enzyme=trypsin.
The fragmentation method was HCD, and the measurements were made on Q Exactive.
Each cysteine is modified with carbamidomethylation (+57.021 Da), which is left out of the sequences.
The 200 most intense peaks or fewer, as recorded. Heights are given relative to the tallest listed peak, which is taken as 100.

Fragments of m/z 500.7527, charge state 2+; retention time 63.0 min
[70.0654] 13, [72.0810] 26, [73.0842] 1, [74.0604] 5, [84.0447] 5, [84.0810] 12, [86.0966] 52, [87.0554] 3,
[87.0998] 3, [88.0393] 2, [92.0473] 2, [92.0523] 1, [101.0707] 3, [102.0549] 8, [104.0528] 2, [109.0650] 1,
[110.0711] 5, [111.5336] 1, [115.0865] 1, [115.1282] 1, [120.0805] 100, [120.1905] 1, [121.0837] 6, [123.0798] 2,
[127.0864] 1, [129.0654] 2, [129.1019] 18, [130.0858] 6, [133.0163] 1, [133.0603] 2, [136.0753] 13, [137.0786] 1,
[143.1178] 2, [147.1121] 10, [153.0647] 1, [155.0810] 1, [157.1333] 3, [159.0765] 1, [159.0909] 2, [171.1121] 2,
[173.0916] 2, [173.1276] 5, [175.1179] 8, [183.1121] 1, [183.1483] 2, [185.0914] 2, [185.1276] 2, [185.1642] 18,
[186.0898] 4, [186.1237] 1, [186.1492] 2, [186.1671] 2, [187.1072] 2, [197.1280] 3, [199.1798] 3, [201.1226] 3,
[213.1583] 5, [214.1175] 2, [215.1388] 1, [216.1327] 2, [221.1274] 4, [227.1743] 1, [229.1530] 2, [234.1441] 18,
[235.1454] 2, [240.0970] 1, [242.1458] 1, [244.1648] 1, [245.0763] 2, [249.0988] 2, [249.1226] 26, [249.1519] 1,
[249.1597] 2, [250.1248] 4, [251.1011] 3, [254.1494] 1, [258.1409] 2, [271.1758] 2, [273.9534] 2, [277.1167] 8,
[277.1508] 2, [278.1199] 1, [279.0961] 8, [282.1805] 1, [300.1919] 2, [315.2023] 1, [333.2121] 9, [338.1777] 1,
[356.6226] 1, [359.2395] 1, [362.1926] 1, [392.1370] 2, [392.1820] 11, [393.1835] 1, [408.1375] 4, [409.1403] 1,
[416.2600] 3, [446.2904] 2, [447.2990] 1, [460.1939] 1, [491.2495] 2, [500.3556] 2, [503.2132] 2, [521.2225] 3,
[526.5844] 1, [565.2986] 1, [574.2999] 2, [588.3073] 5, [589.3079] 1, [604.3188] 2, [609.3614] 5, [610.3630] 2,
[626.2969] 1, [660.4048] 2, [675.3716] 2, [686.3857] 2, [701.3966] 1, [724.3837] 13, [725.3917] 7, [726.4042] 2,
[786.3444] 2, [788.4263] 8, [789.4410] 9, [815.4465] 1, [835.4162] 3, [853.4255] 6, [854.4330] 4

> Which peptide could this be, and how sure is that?
FEDYLVSK (99%)

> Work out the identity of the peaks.
y1 = 147.11; y2 = 234.14; y3 = 333.21; y4 = 446.29; y5 = 609.36; y6 = 724.38; y7 = 853.43; b2 = 277.12; y1-H2O = 129.10; y1-NH3 = 130.09; y2-H2O = 216.13; y3-H2O = 315.20; y4-NH3++ = 215.14; y7-H2O = 835.42; a2 = 249.12; LV-CO internal = 185.16; VS internal = 187.11; LV internal = 213.16; ED internal = 245.08; YL-CO internal = 249.16; DY-CO internal = 251.10; YL internal = 277.15; DY internal = 279.10; LVS-H2O internal = 282.18; LVS internal = 300.19; DYL internal = 392.18; EDY internal = 408.14; DYLV internal = 491.25; EDYL internal = 521.22; imm(V) = 72.08; imm(E-H2O) = 84.04; imm(K-NH3) = 84.08; imm(L/I) = 86.10; imm(D) = 88.04; imm(E) = 102.05; imm(F) = 120.08; imm(Y) = 136.08; imm(V) isotope = 73.08; imm(L/I) isotope = 87.10; imm(F) isotope = 121.08; imm(Y) isotope = 137.08; y2 isotope = 235.15; a2 isotope = 250.12; b2 isotope = 278.12; DYL internal isotope = 393.18; EDY internal isotope = 409.14; y5 isotope = 610.36; y6 isotope = 725.39; y7 isotope = 854.43

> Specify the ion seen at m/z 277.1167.
The ion at m/z 277.1167 is b2, corresponding to the first 2 residues (FE), charge 1+.

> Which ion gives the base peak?
m/z 120.0805 corresponds to imm(F), i.e. the immonium ion of phenylalanine.